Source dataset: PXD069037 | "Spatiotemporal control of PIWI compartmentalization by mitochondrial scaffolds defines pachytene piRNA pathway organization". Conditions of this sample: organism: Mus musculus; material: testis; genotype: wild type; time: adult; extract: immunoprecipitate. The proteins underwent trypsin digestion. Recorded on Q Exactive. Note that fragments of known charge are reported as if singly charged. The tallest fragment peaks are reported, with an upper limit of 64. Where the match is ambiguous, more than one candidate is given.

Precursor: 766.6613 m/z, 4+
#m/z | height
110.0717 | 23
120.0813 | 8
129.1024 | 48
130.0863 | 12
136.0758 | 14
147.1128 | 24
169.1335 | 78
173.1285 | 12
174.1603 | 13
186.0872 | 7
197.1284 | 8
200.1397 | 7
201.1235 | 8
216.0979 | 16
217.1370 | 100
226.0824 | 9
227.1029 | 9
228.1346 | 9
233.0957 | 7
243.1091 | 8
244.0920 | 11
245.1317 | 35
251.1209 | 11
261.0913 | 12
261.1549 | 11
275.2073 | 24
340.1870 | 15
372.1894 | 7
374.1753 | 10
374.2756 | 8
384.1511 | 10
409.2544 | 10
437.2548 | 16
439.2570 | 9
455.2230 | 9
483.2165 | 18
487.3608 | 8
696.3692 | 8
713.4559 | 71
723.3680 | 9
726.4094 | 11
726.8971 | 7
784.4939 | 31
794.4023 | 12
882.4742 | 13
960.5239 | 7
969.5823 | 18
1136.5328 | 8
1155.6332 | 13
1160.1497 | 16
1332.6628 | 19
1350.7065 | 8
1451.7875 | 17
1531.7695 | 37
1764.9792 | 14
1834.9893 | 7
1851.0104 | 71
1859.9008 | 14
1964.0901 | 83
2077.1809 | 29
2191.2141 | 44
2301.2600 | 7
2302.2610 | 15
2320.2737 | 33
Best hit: IMENTGVQNLLSGRVPGAAGEGQAPELVKK (99%)
Molecular formula: C131H223N39O43S | Calculated mass: 3062.6183 Da | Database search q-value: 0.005
Assignments: y1 +K = 147.1128, y2 +K = 275.2073, y3 +V = 374.2756, y4 +L = 487.3608, y6 +PE = 713.4559, y7 +A = 784.4939, y9 +GQ = 969.5823, y11 +GE = 1155.6332, y15 = 1451.7875, y19 = 1851.0104, y20 +L = 1964.0901, y21 +L = 2077.1809, y22 +N = 2191.2141, y23^2 +Q = 1160.1497, b2 +IM = 245.1317, b3 +E = 374.1753, y1-H2O = 129.1024, y1-NH3 = 130.0863, y23-H2O = 2301.2600, y23-NH3 = 2302.2610, a2 = 217.1370, internal VP-CO = 169.1335, internal LS-CO = 173.1285, internal GQ = 186.0872, internal VP = 197.1284, internal VQ-CO = 200.1397, internal LS = 201.1235, internal NT = 216.0979, internal EN-H2O = 226.0824, internal PE = 227.1029, internal VQ = 228.1346, internal ME-CO = 233.0957, internal QN = 243.1091, internal EN = 244.0920, internal ME = 261.0913, internal PEL = 340.1870, internal NTGV = 372.1894, internal PELV = 439.2570, internal PGAAGE = 483.2165